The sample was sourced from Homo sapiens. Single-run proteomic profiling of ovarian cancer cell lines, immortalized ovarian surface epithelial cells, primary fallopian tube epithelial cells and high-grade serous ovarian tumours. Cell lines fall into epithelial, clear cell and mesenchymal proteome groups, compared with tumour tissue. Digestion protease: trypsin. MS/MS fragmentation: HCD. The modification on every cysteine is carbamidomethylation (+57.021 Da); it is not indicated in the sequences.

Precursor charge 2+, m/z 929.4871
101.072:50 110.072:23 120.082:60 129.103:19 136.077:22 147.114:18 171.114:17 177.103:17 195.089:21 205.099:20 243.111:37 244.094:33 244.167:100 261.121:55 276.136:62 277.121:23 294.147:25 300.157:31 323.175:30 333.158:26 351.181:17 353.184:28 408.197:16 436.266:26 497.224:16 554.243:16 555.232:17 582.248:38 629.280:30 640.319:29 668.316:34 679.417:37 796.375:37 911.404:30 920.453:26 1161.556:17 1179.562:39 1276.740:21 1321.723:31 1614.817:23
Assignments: imm. H (110.072), y1-H2O+ (129.103), y1+ (147.114), b2+ (195.089), y2+ (244.167), int PPGA (323.175), b4+ (351.181), b6+ (582.248), y7+ (679.417), b10+ (920.453), b13-H2O+ (1161.556), b13+ (1179.562), y14+ (1276.740), b18+ (1614.817)
Match: HGGVCAPAAVATSPPGAIPK
Reliability: 90%
Other contenders: none in contention
Error: +1.6 ppm; Precursor neutral mass: 1856.960 Da; Residues whose order the peaks leave open: H1-G2, G3-V4, C5-A6, P7-V10, A11-S13, P14-I18